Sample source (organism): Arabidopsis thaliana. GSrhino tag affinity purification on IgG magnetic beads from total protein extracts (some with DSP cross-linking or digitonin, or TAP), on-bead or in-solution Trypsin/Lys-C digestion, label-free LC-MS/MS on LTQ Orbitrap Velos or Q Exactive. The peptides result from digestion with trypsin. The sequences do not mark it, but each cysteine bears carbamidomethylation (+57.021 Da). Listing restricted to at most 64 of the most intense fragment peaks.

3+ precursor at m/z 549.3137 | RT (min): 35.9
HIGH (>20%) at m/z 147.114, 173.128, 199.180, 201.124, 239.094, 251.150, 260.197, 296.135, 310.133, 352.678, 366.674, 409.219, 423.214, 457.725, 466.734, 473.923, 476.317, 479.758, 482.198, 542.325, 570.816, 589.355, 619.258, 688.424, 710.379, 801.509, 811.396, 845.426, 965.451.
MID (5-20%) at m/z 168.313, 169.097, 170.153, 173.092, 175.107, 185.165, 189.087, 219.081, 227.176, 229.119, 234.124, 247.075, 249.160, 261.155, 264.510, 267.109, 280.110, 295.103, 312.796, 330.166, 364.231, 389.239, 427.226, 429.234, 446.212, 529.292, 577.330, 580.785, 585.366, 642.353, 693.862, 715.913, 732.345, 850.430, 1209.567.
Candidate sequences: {"LLHEASGHIVTVELK": "99%"}
PTMs: none
Calculated mass: 1644.9199 Da
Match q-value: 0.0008
Residues whose order the peaks leave open: A5-H8, T11-V12
Explained peaks: y1 (147.114), a2 (199.180), b2 (227.176), y2 (260.197), TVE internal (330.166), b3 (364.231), y3 (389.239), b8++ (423.214), VTVE internal (429.234), y13+++ (473.923), b9++ (479.758), b10++ (529.292), b11-H2O++ (570.816), y11++ (577.330), y5 (589.355), y6 (688.424), b13++ (693.862), y13++ (710.379), y7 (801.509), b8 (845.426)